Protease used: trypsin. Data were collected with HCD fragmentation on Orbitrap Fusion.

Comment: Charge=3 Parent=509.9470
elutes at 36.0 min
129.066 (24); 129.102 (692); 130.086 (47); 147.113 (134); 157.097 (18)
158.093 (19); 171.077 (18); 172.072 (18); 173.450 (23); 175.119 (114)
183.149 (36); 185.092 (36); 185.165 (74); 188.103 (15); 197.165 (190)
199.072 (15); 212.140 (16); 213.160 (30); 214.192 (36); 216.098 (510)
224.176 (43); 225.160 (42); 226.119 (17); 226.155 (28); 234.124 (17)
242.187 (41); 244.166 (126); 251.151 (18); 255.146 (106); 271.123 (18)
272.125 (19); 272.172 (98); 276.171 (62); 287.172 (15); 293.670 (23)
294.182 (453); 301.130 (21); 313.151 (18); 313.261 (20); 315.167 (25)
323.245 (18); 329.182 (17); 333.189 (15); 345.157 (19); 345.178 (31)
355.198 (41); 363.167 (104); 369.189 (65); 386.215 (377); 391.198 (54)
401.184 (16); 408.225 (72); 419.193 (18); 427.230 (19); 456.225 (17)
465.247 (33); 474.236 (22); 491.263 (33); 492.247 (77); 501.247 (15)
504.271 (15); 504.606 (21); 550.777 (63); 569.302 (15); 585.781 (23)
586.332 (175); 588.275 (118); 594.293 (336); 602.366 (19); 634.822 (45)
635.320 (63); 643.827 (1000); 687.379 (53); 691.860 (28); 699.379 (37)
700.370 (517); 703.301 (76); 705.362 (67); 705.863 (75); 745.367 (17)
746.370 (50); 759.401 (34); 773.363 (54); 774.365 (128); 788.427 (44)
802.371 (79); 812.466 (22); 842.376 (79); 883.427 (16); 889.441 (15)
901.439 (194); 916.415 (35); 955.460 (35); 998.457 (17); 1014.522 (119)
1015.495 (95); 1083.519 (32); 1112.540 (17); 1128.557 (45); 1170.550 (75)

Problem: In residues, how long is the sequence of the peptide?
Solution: The peptide is 14 residues long.

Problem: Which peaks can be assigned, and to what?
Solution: 175.119 -> y1+, 272.172 -> y2+, 386.215 -> y3+, 501.247 -> y4+, 588.275 -> y5+, 703.301 -> y6+, 550.777 -> y10++, 594.293 -> y11++, 643.827 -> y12++, 700.370 -> y13++, 242.187 -> b2+, 158.093 -> y1-NH3+, 255.146 -> y2-NH3+, 369.189 -> y3-NH3+, 842.376 -> y7-NH3+, 955.460 -> y8-NH3+, 1083.519 -> y10-NH3+, 1170.550 -> y11-NH3+, 585.781 -> y11-NH3++, 634.822 -> y12-H2O++, 635.320 -> y12-NH3++, 691.860 -> y13-NH3++, 224.176 -> b2-H2O+, 225.160 -> b2-NH3+, 323.245 -> b3-H2O+, 214.192 -> a2+, 313.261 -> a3+, 504.271 -> precursor-NH3+++, 129.066 -> int. GA, 185.165 -> int. IV-CO, 213.160 -> int. IV, 216.098 -> int. SGA, 315.167 -> int. VSGA, 329.182 -> int. SGAI, 504.606 -> precursor-NH3+++ 13C

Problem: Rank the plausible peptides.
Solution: KIVSGAIRDSDNPR (prob. 0.99)

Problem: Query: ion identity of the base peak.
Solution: Peak m/z 643.827 -> y12++: the last 12 residues (VSGAIRDSDNPR), charge 2+.